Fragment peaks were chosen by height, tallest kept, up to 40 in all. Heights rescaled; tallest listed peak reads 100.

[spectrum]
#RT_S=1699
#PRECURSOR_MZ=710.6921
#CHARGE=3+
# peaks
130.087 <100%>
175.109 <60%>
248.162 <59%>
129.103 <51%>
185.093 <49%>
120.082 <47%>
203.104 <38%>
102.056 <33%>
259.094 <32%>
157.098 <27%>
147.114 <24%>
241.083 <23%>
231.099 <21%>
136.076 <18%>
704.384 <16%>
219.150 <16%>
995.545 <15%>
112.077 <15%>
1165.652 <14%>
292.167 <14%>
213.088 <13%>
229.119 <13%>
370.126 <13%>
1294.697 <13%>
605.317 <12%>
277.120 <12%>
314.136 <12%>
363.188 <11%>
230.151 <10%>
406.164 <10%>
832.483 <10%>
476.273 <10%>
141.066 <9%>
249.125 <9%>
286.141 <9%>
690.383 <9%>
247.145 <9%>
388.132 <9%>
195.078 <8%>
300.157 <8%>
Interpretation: TTEEEFVEGIYKVEIDTK [confident]
Modified residues: none | Molecular formula: C95H148N20O35 | Monoisotopic mass: 2129.0416 Da | Cleavages seen: 11 of 17 | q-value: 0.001 | Neutral mass: 2129.054 Da | Order taken from the database: E3-V7, G9-I10
Explained peaks: imm(E) (102.056), imm(F) (120.082), y1-H2O (129.103), y1-NH3 (130.087), imm(Y) (136.076), y1 (147.114), a2 (175.109), b2-H2O (185.093), b2 (203.104), int(TE-H2O) (213.088), int(FV-CO) (219.150), int(VE) (229.119), y2-H2O (230.151), int(TE) (231.099), int(EE-H2O) (241.083), int(FV) (247.145), y2 (248.162), int(EF-CO) (249.125), int(EE) (259.094), int(EF) (277.120), int(VEG) (286.141), int(YK) (292.167), int(EGI) (300.157), b3-H2O (314.136), y3 (363.188), int(EEF) (406.164), y4 (476.273), y5 (605.317), y6 (704.384), y7 (832.483), y8 (995.545), y10 (1165.652), y11 (1294.697)

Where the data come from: The sample was obtained from Homo sapiens. Recorded for this sample: material: articular cartilage; extract: superficial zone. Digestion enzyme: trypsin. Measured on Q Exactive.